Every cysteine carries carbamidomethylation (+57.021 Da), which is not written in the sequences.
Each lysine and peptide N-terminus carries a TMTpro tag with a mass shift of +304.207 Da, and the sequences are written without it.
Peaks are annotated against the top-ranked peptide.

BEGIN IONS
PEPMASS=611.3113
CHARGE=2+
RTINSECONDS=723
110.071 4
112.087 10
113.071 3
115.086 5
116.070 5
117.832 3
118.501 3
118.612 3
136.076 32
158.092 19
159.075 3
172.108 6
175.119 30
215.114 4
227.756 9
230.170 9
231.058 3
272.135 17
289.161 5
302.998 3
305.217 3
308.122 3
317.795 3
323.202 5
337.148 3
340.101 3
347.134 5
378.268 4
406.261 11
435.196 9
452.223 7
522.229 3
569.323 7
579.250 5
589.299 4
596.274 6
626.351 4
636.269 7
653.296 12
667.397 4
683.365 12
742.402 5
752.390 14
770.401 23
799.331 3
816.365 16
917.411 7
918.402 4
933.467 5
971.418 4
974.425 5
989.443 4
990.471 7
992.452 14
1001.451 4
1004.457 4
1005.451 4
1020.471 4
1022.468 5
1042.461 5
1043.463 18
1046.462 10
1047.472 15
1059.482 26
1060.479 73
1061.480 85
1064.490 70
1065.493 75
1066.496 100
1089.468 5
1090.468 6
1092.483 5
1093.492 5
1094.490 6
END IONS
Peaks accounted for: 175.119 (y1+), 289.161 (y3+), 452.223 (y4+), 596.274 (y6+), 653.296 (y7+), 816.365 (y8+), 406.261 (b1+), 569.323 (b2+), 626.351 (b3+), 683.365 (b4+), 770.401 (b5+), 933.467 (b6+), 990.471 (b7+), 158.092 (y1-NH3+), 215.114 (y2-NH3+), 272.135 (y3-NH3+), 435.196 (y4-NH3+), 522.229 (y5-NH3+), 579.250 (y6-NH3+), 636.269 (y7-NH3+), 799.331 (y8-NH3+), 752.390 (b5-H2O+), 378.268 (a1+), 742.402 (a5+), 308.122 (internal GSY), 112.087 (imm R-NH3), 136.076 (imm Y)
Top hit: TYGGSYGGR [confident]
Modifications: only the fixed ones | Elemental formula: C47[13C]7H81N13[15N]2O17 | Explained intensity: 30% | Bond coverage: 8 of 8 | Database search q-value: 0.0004 | Order not shown by the fragments: none

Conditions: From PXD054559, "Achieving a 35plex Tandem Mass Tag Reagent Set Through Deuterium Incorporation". Organism(s): Homo sapiens. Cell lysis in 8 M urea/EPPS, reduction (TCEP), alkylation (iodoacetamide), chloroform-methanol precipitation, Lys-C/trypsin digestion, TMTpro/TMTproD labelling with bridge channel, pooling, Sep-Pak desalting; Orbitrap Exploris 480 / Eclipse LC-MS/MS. Experimental condition: material: cells. Protein digestion was performed with trypsin. The spectra were recorded with HCD fragmentation.